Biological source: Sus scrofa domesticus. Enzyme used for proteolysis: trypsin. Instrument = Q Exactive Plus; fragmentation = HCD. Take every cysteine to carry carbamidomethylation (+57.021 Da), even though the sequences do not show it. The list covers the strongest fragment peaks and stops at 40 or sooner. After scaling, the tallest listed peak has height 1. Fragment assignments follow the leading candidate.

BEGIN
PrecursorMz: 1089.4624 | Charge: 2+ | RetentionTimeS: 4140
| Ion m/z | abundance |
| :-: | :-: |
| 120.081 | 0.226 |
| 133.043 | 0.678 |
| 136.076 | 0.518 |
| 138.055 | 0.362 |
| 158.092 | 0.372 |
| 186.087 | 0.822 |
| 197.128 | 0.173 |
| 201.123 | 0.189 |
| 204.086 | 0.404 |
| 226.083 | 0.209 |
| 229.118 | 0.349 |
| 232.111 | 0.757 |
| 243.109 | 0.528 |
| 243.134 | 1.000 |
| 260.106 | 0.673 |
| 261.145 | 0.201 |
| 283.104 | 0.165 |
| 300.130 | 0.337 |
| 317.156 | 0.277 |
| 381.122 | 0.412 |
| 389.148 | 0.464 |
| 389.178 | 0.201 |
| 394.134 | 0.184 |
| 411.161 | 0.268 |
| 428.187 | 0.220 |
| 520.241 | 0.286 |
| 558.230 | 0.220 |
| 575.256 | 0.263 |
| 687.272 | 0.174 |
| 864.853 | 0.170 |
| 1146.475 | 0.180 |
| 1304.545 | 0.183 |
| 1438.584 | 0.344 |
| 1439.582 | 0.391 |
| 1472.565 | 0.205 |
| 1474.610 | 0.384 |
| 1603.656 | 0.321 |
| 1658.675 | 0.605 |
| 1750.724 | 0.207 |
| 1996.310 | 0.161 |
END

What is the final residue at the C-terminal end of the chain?
The residue is leucine or isoleucine (L/I).

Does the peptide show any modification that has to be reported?
No, there is none to report.

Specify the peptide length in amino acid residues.
It contains 18 residues.

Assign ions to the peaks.
| m/z | ion |
|---|---|
| 261.145 | y2 |
| 520.241 | y4 |
| 1474.610 | y12 |
| 1603.656 | y13 |
| 1750.724 | y14 |
| 186.087 | b2 |
| 300.130 | b3 |
| 428.187 | b4 |
| 575.256 | b5 |
| 1146.475 | b10 |
| 1438.584 | b12 |
| 1658.675 | b14 |
| 243.134 | y2-18 |
| 283.104 | b3-17 |
| 411.161 | b4-17 |
| 558.230 | b5-17 |
| 687.272 | b6-17 |
| 158.092 | a2 |
| 201.123 | internal VE-28 |
| 229.118 | internal VE |
| 232.111 | internal CV-28 |
| 243.109 | internal NQ |
| 260.106 | internal CV |
| 381.122 | internal GYC |
| 389.148 | internal CVE |
| 120.081 | imm. F |
| 133.043 | imm. C(cam) |
| 136.076 | imm. Y |
| 1439.582 | b12 iso1 |

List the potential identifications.
NANQFEGNDRYEGYCVEL
Probability correct: 99%
Close rivals: none

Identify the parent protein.
Glutamate receptor (GRIA1, A0A8D1UTC3), residues 425 to 442; the same sequence is also encoded elsewhere (other genes: 3).

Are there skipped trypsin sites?
1 altogether: after R10.

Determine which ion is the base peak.
The peak at m/z 243.134 belongs to y2-18, i.e. the last 2 residues (EL), charge 1+ after loss of water.

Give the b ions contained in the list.
b2, b3, b4, b5, b10, b12 and b14.